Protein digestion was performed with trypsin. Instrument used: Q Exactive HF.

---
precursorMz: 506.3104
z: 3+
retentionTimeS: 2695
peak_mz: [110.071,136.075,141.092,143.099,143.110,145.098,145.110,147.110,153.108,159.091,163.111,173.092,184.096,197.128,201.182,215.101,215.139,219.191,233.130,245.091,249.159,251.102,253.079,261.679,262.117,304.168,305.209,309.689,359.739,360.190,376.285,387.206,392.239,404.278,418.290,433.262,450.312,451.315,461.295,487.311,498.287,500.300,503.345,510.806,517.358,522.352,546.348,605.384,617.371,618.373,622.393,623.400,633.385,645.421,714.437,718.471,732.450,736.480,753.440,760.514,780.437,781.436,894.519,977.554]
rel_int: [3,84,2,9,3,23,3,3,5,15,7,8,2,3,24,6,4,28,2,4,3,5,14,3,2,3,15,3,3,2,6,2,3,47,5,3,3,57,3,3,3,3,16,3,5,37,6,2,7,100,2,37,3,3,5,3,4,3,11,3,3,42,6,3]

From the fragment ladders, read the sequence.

With m/z 506.3104 and charge 3+, the precursor has a neutral mass of 1515.909 Da.

y series, reading in from the C-terminus, initial value water plus a proton (19.018):
y1 451.315: +432.297 = K(+304.21)
y2 522.352: +71.037 = A
y3 623.400: +101.048 = T
y4 736.480: +113.080 = L/I
Subtracting the last y ion from MH+: 780.44 = a gap, left open

b series, read from the N-terminus, beginning at a proton (1.007):
b1 404.278: +403.271 = V with the terminal +304.21
b2 503.345: +99.067 = V
b3 618.373: +115.028 = D
b4 781.436: +163.063 = Y
b5 894.519: +113.083 = L/I
The last b ion falls 604.39 short of MH+ minus water, which corresponds to a gap, left open

The peptide matched here is (+304.21)-VVDYLTAK(+304.21); its mass is calculated as 1515.912 Da. Caveat: nothing in these steps tells L from I.

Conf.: confident
Marked peaks:
  451.315 y1
  522.352 y2
  261.679 y2++
  623.400 y3
  736.480 y4
  404.278 b1
  503.345 b2
  618.373 b3
  781.436 b4
  894.519 b5
  605.384 y3-H2O
  718.471 y4-H2O
  359.739 y4-H2O++
  977.554 b6-H2O
  376.285 a1
  753.440 a4
  500.300 prec-H2O+++
  173.092 int. TA
  197.128 int. LT-H2O
  215.101 int. VD
  215.139 int. LT
  136.075 immonium Y
  305.209 intact tag